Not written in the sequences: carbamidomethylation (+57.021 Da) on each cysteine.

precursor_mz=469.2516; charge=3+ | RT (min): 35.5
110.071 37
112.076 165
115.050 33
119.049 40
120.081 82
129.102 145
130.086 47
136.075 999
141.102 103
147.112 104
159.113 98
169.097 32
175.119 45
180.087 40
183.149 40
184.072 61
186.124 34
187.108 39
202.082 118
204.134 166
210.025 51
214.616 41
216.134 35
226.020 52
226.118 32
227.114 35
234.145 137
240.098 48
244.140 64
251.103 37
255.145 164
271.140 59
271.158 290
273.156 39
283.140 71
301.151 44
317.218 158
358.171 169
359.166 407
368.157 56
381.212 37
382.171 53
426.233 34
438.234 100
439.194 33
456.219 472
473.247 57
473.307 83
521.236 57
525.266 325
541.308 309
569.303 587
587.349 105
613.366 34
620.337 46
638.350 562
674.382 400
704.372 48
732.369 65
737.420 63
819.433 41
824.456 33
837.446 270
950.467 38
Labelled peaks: {"y1": 147.112, "y2": 204.134, "y3": 317.218, "y3^2": 159.113, "y4": 473.307, "y5": 587.349, "y6": 674.382, "y7": 837.446, "b2": 244.140, "b3": 359.166, "b3^2": 180.087, "b4": 456.219, "b5": 569.303, "b6": 732.369, "y1-H2O": 129.102, "y1-NH3": 130.086, "y2-H2O": 186.124, "y2-NH3": 187.108, "y7-H2O": 819.433, "b2-NH3": 227.114, "b4-NH3": 439.194, "b6-NH3^2": 358.171, "a5": 541.308, "a6": 704.372, "internal SN-H2O": 184.072, "internal SN": 202.082, "internal YS": 251.103, "internal NK[Formyl]": 271.140, "internal YSNK[Formyl]": 521.236, "imm Y": 136.075}
Sequences that fit:
1. SRDPIYSNK[Formyl]LGK	0.90
Molecular formula: C61H100N18O20
Precursor mass error: -2.2 ppm
Matched intensity: 63%
Backbone bonds with an ion: 10 of 11
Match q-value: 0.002
Order not fixed by the main ion series: S1-R2

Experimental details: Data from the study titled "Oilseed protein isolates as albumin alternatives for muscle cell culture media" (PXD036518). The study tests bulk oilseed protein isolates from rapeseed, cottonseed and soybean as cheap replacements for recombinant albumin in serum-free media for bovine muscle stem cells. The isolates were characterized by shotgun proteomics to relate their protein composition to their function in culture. Alkaline extraction (pH 12.5), acid precipitation (pH 4.5), resolubilization at pH 7.2, 3 kDa ultrafiltration; DTT/IAA, S-trap trypsin digestion; nanoLC C18 100-min gradient, Orbitrap Exploris 480 DDA. The digesting enzyme was trypsin. Setup: Orbitrap Exploris 480, HCD.